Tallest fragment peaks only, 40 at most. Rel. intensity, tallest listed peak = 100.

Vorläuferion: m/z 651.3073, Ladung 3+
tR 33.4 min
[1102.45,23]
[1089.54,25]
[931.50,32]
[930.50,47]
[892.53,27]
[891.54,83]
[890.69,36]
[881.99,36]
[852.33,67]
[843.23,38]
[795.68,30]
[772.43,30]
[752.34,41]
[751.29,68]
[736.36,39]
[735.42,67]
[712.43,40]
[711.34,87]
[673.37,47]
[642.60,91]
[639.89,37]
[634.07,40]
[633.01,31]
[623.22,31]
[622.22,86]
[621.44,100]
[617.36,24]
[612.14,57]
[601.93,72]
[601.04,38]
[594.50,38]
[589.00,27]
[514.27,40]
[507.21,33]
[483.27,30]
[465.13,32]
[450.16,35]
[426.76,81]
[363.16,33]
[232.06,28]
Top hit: GNPTIEVDVYLEDGSMGR [99%]
Monoisotopic mass: 1950.8993 Da
Precursor mass error: +0.4 ppm
Explained intensity: 41%
Bonds covered: 9 of 17
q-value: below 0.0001
Precursor neutral mass: 1950.900 Da
Interpreted peaks:
232.06 y2
363.16 y3
450.16 y4
483.27 b5
507.21 y5
514.27 y9^2
621.44 y11^2
622.22 y6
623.22 y6 isotope
711.34 b7
712.43 b7 isotope
735.42 y13^2
751.29 y7
752.34 y7 isotope
795.68 b15^2

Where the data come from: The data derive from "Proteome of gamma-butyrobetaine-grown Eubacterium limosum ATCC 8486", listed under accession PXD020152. organism=Eubacterium limosum. Proteome of Eubacterium limosum grown on gamma-butyrobetaine to identify enzymes for its demethylation. Four biological replicate cultures were analyzed; comparison to lactate-grown cells comes from earlier datasets. Recorded for this sample: strain: ATCC 8486; genome: CP019962.1; material: cells; treatment: gamma-butyrobetaine as growth substrate; dose: 50 mM; medium: defined anaerobic low salt medium. The proteins were cleaved with trypsin. Spectra were acquired on Orbitrap Fusion. Fragments were measured at unit resolution, so match them within 0.5 m/z.